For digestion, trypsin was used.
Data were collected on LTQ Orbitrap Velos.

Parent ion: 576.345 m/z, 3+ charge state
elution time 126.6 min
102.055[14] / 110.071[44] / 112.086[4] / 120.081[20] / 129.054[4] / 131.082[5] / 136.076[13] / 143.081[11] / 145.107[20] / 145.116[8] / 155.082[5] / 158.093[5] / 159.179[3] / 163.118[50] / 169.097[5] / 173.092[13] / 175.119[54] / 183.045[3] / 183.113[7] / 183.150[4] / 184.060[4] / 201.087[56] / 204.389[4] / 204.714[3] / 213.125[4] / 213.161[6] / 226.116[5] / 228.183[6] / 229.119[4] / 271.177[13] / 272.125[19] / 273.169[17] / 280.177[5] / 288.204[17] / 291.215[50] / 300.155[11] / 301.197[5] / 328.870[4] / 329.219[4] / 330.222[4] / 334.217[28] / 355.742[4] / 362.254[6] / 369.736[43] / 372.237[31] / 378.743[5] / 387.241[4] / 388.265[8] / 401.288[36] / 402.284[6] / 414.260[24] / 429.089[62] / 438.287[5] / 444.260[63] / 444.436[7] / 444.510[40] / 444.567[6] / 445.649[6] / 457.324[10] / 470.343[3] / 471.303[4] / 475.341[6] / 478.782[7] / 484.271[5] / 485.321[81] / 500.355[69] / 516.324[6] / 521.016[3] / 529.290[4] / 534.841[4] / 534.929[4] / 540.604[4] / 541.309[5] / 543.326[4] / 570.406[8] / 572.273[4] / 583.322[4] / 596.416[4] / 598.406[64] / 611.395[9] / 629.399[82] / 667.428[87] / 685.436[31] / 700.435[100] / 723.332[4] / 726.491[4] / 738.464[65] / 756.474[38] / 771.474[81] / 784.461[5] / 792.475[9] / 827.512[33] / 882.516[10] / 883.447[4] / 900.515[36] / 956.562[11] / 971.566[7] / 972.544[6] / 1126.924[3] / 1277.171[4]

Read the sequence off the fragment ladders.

A precursor at m/z 576.345 with charge 3+ means a neutral mass of 1726.013 Da.

y ladder from the C-terminus, baseline water + proton = 19.018:
y1 175.119: +156.101 = R
y2 288.204: +113.085 = L/I
y3 401.288: +113.084 = L/I
y4 500.355: +99.067 = V
y5 629.399: +129.044 = E
y6 700.435: +71.036 = A
y7 771.474: +71.039 = A
y8 900.515: +129.041 = E
From the last y ion to the whole peptide (MH+): 826.51 = unidentified residues

b ladder as read from the N-terminus, with a proton (1.007) as the base:
b1 273.169: +272.162 = Q with the terminal +144.10
b2 372.237: +99.068 = V
b3 485.321: +113.084 = L/I
b4 598.406: +113.085 = L/I
b5 685.436: +87.030 = S
b6 756.474: +71.038 = A
b7 827.512: +71.038 = A
b8 956.562: +129.050 = E

For the matched peptide, [+144.1021]-QVLLSAAEAAEVILR, the calculated mass is 1726.011 Da. Telling L from I takes more than these masses.

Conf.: 0.99
Fragment annotation: y1 +R (175.119); y2 +L (288.204); y3 +I (401.288); y4 +V (500.355); y5 +E (629.399); y6 +A (700.435); y7 +A (771.474); y8 +E (900.515); b1 +[+144.1021]-Q (273.169); b2 +V (372.237); b3 +L (485.321); b4 +L (598.406); b5 +S (685.436); b6 +A (756.474); b7 +A (827.512); b8 +E (956.562); y1-NH3 (158.093); y2-NH3 (271.177); b5-H2O (667.428); b6-H2O (738.464); a3 (457.324); a4 (570.406); int AA (143.081); int AE-CO (173.092); int AE (201.087); int VL (213.161); int EV (229.119); int AAE (272.125); int AEV (300.155); imm. E (102.055); imm. R-NH3 (112.086)